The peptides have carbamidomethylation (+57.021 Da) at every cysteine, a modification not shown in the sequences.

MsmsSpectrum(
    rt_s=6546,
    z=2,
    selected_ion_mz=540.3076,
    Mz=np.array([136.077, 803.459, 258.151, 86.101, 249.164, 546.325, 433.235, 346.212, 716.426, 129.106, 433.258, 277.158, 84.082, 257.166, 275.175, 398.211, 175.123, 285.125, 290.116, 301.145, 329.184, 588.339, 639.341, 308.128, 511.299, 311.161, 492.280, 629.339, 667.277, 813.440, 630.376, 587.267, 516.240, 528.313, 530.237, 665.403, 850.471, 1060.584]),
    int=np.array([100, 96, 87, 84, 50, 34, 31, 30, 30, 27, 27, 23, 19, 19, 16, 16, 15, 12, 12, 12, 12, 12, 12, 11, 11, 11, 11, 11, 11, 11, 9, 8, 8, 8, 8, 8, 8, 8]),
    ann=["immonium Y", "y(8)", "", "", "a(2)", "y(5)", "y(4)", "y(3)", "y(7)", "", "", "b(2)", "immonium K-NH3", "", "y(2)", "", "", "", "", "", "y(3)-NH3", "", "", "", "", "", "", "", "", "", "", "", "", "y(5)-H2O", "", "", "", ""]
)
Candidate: LYSGLLSAQK 99%
Theoretical neutral mass: 1078.6023 Da
Mass error: -1.5 ppm
Backbone bonds with an ion: 6 of 9
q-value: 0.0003
Source protein: 3-phosphoshikimate 1-carboxyvinyltransferase (aroA, P56197)
Protein's organism: Helicobacter pylori
Precursor neutral mass: 1078.601 Da
Residues the ladder does not order: L1-Y2, G4-L5, Q9-K10

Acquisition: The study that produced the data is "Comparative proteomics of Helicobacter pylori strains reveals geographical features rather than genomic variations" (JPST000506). Sample conditions: organism: Helicobacter pylori. Proteolysis was carried out with trypsin.